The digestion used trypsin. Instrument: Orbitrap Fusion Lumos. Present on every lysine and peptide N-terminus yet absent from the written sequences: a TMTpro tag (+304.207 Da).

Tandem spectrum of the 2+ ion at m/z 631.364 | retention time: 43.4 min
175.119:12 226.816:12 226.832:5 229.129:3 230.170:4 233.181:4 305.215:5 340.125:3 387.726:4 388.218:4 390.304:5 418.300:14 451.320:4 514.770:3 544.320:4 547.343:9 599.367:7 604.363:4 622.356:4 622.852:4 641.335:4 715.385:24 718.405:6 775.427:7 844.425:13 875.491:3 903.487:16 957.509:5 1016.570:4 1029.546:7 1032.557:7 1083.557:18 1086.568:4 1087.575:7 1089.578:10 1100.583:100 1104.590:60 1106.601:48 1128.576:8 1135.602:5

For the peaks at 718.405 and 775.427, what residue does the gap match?
It works out to 57.022, which fits glycine (G) (residue mass 57.021).

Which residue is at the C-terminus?
Arginine, symbol R.

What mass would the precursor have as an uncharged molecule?
Subtract 1.00728 from the m/z and multiply the result by 2: 1260.713 Da.

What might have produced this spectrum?
#1 LEGNGQLAR - 0.99

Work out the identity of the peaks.
y1: 175.119
y5: 544.320
y7: 715.385
y8: 844.425
b1: 418.300
b2: 547.343
b3: 604.363
b4: 718.405
b5: 775.427
b6: 903.487
b7: 1016.570
y2-NH3: 229.129
y6-NH3: 641.335
a1: 390.304
a6: 875.491
precursor-H2O++: 622.356
precursor-NH3++: 622.852
tag ion: 305.215

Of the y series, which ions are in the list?
y1, y5, y7 and y8.